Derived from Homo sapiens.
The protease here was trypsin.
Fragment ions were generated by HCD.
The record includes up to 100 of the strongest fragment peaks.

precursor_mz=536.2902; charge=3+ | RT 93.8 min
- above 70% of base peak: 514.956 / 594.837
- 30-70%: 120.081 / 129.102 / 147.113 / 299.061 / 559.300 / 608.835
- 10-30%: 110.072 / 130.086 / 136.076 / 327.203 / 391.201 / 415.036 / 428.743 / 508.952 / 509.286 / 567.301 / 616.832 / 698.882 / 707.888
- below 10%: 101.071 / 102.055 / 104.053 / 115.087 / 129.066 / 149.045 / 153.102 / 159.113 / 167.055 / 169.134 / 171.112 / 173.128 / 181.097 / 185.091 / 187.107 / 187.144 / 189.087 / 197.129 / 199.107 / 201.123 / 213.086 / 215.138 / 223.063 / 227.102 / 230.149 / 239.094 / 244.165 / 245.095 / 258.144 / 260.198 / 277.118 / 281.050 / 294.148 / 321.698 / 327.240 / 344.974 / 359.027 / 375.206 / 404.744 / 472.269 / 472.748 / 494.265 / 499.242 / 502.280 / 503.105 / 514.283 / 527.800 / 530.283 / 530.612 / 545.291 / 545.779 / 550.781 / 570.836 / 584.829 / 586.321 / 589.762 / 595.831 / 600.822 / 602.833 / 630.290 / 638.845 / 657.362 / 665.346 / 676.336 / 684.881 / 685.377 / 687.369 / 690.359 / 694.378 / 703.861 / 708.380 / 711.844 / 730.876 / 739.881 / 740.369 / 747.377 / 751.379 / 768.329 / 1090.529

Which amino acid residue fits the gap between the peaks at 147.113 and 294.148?
Taking the difference yields 147.035, in agreement with methionine (M) with oxidation, residue mass 147.035.

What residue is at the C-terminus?
K (lysine).

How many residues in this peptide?
13 residues long.

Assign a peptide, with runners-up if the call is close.
RVVMRVDFNVPM(+15.99)K - 99%

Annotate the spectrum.
514.956 prec-CH4SO^3; 129.102 y1-H2O; 559.300 b9^2; 608.835 b10^2; 147.113 y1; 120.081 b2-NH3^2; 130.086 y1-NH3; 428.743 b7^2; 327.203 y3-CH4SO; 391.201 y3; 657.362 b11^2; 730.876 b12^2; 294.148 y2; 277.118 y2-NH3; 104.053 M immonium; 502.280 b8^2; 530.612 prec-NH3^3; 230.149 y2-CH4SO; 550.781 b9-NH3^2; 530.283 prec-H2O^3; 751.379 y6; 321.698 b5^2

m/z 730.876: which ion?
The peak at m/z 730.876 is assigned to b12^2, which represents the first 12 residues (RVVMRVDFNVPM), charge 2+.

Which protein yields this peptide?
Phosphoglycerate kinase 1 (PGK1, P00558), residues 18 to 30.

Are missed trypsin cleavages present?
The missed-cleavage count is 2, with no cut after R1 and R5.